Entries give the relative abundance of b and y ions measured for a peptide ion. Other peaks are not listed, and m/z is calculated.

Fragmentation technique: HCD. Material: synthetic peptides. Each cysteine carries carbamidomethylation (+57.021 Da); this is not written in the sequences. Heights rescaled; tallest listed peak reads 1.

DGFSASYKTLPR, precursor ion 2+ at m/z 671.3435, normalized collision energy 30
1. peak 175.12 / 0.13 y1+
2. peak 272.17 / 0.49 y2+
3. peak 320.12 / 0.48 b3+
4. peak 385.26 / 0.21 y3+
5. peak 389.23 / 0.07 y6++
6. peak 407.16 / 0.24 b4+
7. peak 432.75 / 0.18 y7++
8. peak 468.27 / 0.26 y8++
9. peak 478.19 / 0.10 b5+
10. peak 486.30 / 0.52 y4+
11. peak 511.79 / 0.70 y9++
12. peak 565.23 / 0.07 b6+
13. peak 585.32 / 0.40 y10++
14. peak 613.83 / 0.71 y11++
15. peak 614.40 / 0.33 y5+
16. peak 777.46 / 0.51 y6+
17. peak 864.49 / 1.00 y7+
18. peak 935.53 / 0.65 y8+
19. peak 957.43 / 0.05 b9+
20. peak 1022.56 / 0.90 y9+
21. peak 1070.52 / 0.09 b10+
22. peak 1169.63 / 0.05 y10+

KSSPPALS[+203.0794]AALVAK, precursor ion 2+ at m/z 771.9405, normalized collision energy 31
1. peak 147.11 / 0.32 y1+
2. peak 216.13 / 0.19 b2+
3. peak 218.15 / 0.63 y2+
4. peak 303.17 / 0.37 b3+
5. peak 317.22 / 0.26 y3+
6. peak 400.22 / 0.05 b4+
7. peak 430.30 / 0.09 y4+
8. peak 501.34 / 0.06 y5+
9. peak 568.31 / 0.06 b6+
10. peak 572.38 / 0.08 y6+
11. peak 620.86 / 1.00 y11++
12. peak 663.37 / 0.02 b12++
13. peak 664.38 / 0.02 y12++
14. peak 681.39 / 0.10 b7+
15. peak 862.49 / 0.06 y7+
16. peak 975.57 / 0.05 y8+
17. peak 1113.58 / 0.04 b10+
18. peak 1143.66 / 0.26 y10+
19. peak 1226.66 / 0.08 b11+
20. peak 1240.71 / 0.41 y11+
21. peak 1325.73 / 0.02 b12+
22. peak 1327.75 / 0.12 y12+
23. peak 1396.77 / 0.02 b13+
24. peak 1414.78 / 0.15 y13+

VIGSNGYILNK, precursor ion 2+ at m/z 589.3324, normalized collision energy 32
1. peak 147.11 / 0.07 y1+
2. peak 213.16 / 0.22 b2+
3. peak 261.16 / 0.16 y2+
4. peak 270.18 / 0.05 b3+
5. peak 357.21 / 0.03 b4+
6. peak 374.24 / 0.23 y3+
7. peak 487.32 / 0.14 y4+
8. peak 539.80 / 0.03 y10++
9. peak 650.39 / 0.04 y5+
10. peak 707.41 / 0.10 y6+
11. peak 804.43 / 0.02 b8+
12. peak 821.45 / 0.09 y7+
13. peak 908.48 / 0.09 y8+
14. peak 965.51 / 1.00 y9+
15. peak 1078.59 / 0.07 y10+

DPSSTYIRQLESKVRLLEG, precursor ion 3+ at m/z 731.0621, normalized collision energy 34
1. peak 205.08 / 0.03 y2+
2. peak 213.09 / 0.57 b2+
3. peak 300.12 / 0.37 b3+
4. peak 318.17 / 0.01 y3+
5. peak 387.15 / 0.05 b4+
6. peak 407.76 / 0.03 y7++
7. peak 451.28 / 0.14 y8++
8. peak 460.73 / 0.03 b8++
9. peak 488.20 / 0.03 b5+
10. peak 524.76 / 0.06 b9++
11. peak 572.34 / 0.02 y10++
12. peak 581.30 / 0.02 b10++
13. peak 587.35 / 0.07 y5+
14. peak 645.82 / 0.02 b11++
15. peak 651.26 / 0.02 b6+
16. peak 686.42 / 0.17 y6+
17. peak 714.42 / 0.21 y12++
18. peak 770.96 / 0.24 y13++
19. peak 814.51 / 0.06 y7+
20. peak 852.49 / 0.40 y14++
21. peak 901.55 / 0.21 y8+
22. peak 903.02 / 0.54 y15++
23. peak 946.53 / 0.80 y16++
24. peak 990.05 / 1.00 y17++
25. peak 994.05 / 0.01 b17++
26. peak 1030.59 / 0.13 y9+
27. peak 1038.58 / 0.04 y18++
28. peak 1048.51 / 0.03 b9+
29. peak 1143.67 / 0.03 y10+
30. peak 1161.59 / 0.01 b10+
31. peak 1271.73 / 0.01 y11+

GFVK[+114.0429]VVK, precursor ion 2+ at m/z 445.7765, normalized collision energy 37
1. peak 147.11 / 0.97 y1+
2. peak 205.10 / 0.74 b2+
3. peak 246.18 / 0.61 y2+
4. peak 304.17 / 0.10 b3+
5. peak 343.73 / 0.05 y5++
6. peak 345.25 / 0.62 y3+
7. peak 417.27 / 0.02 y6++
8. peak 546.30 / 0.04 b4+
9. peak 587.39 / 1.00 y4+
10. peak 645.37 / 0.03 b5+
11. peak 686.46 / 0.65 y5+
12. peak 833.52 / 0.01 y6+